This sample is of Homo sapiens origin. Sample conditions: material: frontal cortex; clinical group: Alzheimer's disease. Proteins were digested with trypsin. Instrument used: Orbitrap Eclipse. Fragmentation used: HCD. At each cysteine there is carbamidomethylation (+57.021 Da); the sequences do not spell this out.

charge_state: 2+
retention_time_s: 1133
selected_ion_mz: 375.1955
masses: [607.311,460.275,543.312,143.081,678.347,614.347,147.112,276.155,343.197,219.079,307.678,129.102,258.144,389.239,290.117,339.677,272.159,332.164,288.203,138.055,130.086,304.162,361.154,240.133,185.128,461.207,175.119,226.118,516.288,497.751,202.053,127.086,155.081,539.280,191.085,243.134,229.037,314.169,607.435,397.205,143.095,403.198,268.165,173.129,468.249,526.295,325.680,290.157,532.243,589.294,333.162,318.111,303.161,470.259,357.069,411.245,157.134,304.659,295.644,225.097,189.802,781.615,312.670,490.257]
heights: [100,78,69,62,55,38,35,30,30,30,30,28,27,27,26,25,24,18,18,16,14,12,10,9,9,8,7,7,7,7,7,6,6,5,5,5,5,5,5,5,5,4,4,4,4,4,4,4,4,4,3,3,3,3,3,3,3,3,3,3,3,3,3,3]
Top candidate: AAM[+15.9949]ALEK [almost certain]
PTMs: oxidation on M3
Error: -3.3 ppm
Backbone bonds with an ion: 6 of 6
Species: Homo sapiens
Measured neutral mass: 748.376 Da
Stretches of unproven order: none
Identified fragments:
y1	147.112
y2	276.155
y3	389.239
y4	460.275
y5	607.311
y5^2	304.162
y6	678.347
y6^2	339.677
b2	143.081
b3	290.117
b4	361.154
y1-18	129.102
y1-17	130.086
y2-18	258.144
y5-64	543.312
y5-18	589.294
y5-64^2	272.159
y5-17^2	295.644
y6-64	614.347
y6-64^2	307.678
b3-64	226.118
b6-64	539.280
precursor-64^2	343.197
int(AL-28)	157.134
int(AL)	185.128
int(AM[+15.9949]-28)	191.085
int(AM[+15.9949])	219.079
int(LE)	243.134
int(ALE)	314.169
int(M[+15.9949]AL)	332.164
int(AM[+15.9949]AL)	403.198
int(M[+15.9949]ALE)	461.207